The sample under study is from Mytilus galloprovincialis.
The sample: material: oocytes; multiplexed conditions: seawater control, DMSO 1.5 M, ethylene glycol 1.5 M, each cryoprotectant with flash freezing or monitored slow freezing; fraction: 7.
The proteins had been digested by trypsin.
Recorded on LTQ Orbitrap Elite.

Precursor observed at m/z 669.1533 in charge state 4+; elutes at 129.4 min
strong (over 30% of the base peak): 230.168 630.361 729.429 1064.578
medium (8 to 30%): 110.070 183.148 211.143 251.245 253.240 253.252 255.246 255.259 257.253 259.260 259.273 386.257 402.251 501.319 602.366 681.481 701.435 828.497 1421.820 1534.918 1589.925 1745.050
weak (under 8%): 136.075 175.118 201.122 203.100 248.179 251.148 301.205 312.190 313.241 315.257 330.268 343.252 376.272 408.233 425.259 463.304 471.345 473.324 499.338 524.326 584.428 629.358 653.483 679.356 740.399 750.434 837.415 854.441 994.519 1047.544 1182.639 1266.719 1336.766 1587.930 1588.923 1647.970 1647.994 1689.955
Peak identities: y1 175.12, y3 425.26, y4 524.33, y6 740.40, y7 854.44, y9 1064.58, y10 1421.82, y11 1534.92, y12 1647.99, y13 1745.05, b1 301.21, b2 402.25, b3 501.32, b4 630.36, b5 729.43, b6 828.50, y3-NH3 408.23, y7-NH3 837.42, y9-NH3 1047.54, a3 473.32, a4 602.37, a5 701.44, internal-PL-CO 183.15, internal-TV 201.12, internal-PL 211.14, internal-HI 251.15, internal-TPL 312.19, internal-IK(+229.16) 471.35, internal-LIK(+229.16) 584.43, internal-PLIK(+229.16) 681.48, imm. H 110.07, tag ion 230.17
Interpretation: (+229.16)-ATVEVVTPLIK(+229.16)PINSEVHIR, secure
PTMs: a TMT 6/10/11-plex tag on the N-terminus and a TMT 6/10/11-plex tag on K11
Molecular formula: C116[13C]8H211N29[15N]2O33
Calculated monoisotopic mass: 2672.5995 Da
Matched intensity: 67%
Backbone bonds with an ion: 16 of 19
From protein: Vitellogenin domain-containing protein (MGAL_10B060088, A0A8B6F476)
Residues: 4328-4347
Observed mass: 2672.584 Da
Residues the ladder does not order: P12-I13, S15-E16, H18-I19